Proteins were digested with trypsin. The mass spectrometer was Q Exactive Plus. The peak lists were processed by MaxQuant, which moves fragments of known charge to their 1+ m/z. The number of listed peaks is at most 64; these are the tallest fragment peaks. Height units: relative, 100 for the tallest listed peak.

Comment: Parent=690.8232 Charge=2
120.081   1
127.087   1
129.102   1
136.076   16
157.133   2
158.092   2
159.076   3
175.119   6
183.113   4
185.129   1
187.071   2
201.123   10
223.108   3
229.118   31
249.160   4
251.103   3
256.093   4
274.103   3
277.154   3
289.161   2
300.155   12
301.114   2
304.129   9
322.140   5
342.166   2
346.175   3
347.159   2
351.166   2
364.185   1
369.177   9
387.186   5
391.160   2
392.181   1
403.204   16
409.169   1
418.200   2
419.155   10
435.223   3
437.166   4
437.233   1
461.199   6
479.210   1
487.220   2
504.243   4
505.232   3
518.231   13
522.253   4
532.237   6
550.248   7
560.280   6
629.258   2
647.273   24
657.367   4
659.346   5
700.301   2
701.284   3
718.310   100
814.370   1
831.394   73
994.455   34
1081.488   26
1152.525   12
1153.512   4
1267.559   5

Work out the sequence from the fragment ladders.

Precursor at m/z 690.8232 and 2+, hence neutral mass 1379.632 Da.

We read the y series from the C-terminus, starting from water plus a proton (19.018):
y1 175.119: +156.101 = R
y2 289.161: +114.042 = N
y3 403.204: +114.043 = N
y4 518.231: +115.027 = D
y5 647.273: +129.042 = E
y6 718.310: +71.037 = A
y7 831.394: +113.084 = L/I
y8 994.455: +163.061 = Y
y9 1081.488: +87.033 = S
y10 1152.525: +71.037 = A
y11 1267.559: +115.034 = D
MH+ exceeds the last y ion by 113.08, corresponding to L/I

b ions in order from the N-terminus, measured from a proton (1.007):
b2 229.118: +228.111 = tentatively D + L/I, or E + V, or M + P, order unknown
b3 300.155: +71.037 = A
b4 387.186: +87.031 = S
b5 550.248: +163.062 = Y

Matched to LDASYIAEDNNR, 1379.632 Da calc. The ladders do not distinguish L from I.

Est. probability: 0.99
Fragment annotation:
136.08,imm. Y
157.13,IA-CO internal
158.09,y1-NH3+
159.08,AS internal
175.12,y1+
185.13,IA internal
187.07,DA internal
201.12,a2+
223.11,SY-CO internal
229.12,b2+
249.16,YI-CO internal
251.10,SY internal
256.09,DAS-H2O internal
274.10,DAS internal
277.15,YI internal
289.16,y2+
300.16,b3+
304.13,ASY-H2O internal
322.14,ASY internal
346.18,SYI-H2O internal
364.19,SYI internal
369.18,b4-H2O+
387.19,b4+
403.20,y3+
435.22,ASYI internal
437.17,DASY internal
518.23,y4+
522.25,a5+
532.24,b5-H2O+
550.25,b5+
629.26,y5-H2O+
647.27,y5+
700.30,y6-H2O+
701.28,y6-NH3+
718.31,y6+
814.37,y7-NH3+
831.39,y7+
994.46,y8+
1081.49,y9+
1152.53,y10+
1267.56,y11+